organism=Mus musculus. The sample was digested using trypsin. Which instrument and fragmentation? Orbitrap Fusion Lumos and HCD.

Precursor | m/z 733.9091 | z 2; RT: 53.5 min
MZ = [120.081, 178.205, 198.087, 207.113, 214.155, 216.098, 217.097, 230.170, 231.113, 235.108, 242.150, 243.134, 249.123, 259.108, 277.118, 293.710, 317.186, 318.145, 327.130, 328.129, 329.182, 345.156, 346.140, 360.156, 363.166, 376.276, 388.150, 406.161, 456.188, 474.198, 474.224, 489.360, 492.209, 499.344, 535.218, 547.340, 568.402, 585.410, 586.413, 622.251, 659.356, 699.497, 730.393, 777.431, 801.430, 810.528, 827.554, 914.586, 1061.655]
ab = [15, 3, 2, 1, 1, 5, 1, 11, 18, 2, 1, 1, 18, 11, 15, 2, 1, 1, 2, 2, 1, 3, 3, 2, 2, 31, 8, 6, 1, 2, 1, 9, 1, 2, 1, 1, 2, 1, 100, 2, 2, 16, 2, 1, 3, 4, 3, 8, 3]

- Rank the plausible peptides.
  EFEFSQLPLK[TMT6plex] (firm)

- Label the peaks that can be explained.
  imm F = 120.08, internal SQ-H2O = 198.09, internal FS-CO = 207.11, internal QL-CO = 214.16, internal SQ = 216.10, internal FS-H2O = 217.10, intact tag = 230.17, internal FS = 235.11, internal QL = 242.15, a2 = 249.12, b2-H2O = 259.11, b2 = 277.12, internal SQL = 329.18, internal FSQ-H2O = 345.16, internal FSQ = 363.17, y1 = 376.28, b3-H2O = 388.15, b3 = 406.16, y2 = 489.36, internal EFSQ = 492.21, b4-H2O = 535.22, y3-H2O = 568.40, y3 = 586.41, b5-H2O = 622.25, y4 = 699.50, y5-NH3 = 810.53, y5 = 827.55, y6 = 914.59, y7 = 1061.66

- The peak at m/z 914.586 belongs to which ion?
  m/z 914.586 represents y6, namely the last 6 residues (SQLPLK), charge 1+.

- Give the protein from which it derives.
  Signal recognition particle receptor subunit beta (Srprb, P47758), residues 229 to 238.